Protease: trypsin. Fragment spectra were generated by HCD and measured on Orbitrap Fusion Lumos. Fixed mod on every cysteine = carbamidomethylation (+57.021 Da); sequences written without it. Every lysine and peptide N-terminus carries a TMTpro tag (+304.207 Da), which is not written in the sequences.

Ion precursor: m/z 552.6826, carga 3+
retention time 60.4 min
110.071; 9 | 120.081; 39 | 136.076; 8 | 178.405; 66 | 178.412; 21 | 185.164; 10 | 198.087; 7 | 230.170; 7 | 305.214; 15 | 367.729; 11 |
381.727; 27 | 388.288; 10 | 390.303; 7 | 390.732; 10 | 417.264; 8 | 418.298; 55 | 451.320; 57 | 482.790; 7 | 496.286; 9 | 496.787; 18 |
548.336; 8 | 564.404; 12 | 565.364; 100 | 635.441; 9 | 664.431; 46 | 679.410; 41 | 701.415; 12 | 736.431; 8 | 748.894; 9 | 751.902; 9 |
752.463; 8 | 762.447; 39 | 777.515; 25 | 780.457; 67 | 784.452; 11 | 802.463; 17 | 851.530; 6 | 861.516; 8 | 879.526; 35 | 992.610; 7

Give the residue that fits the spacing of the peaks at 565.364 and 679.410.
A gap of 114.046 fits asparagine (N), residue mass 114.043.

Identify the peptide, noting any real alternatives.
LFNTVIVNK, 0.99

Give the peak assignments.
451.320 is y1 +K; 664.431 is y3 +VN; 777.515 is y4 +I; 418.298 is b1 +L; 565.364 is b2 +F; 679.410 is b3 +N; 780.457 is b4 +T; 879.526 is b5 +V; 992.610 is b6 +I; 548.336 is y2-NH3; 762.447 is b4-H2O; 861.516 is b5-H2O; 390.303 is a1; 752.463 is a4; 851.530 is a5; 120.081 is Imm-F; 305.214 is tag ion

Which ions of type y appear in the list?
y1, y3 and y4.

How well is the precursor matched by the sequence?
theoretical_mz=552.6829; error=-0.5 ppm.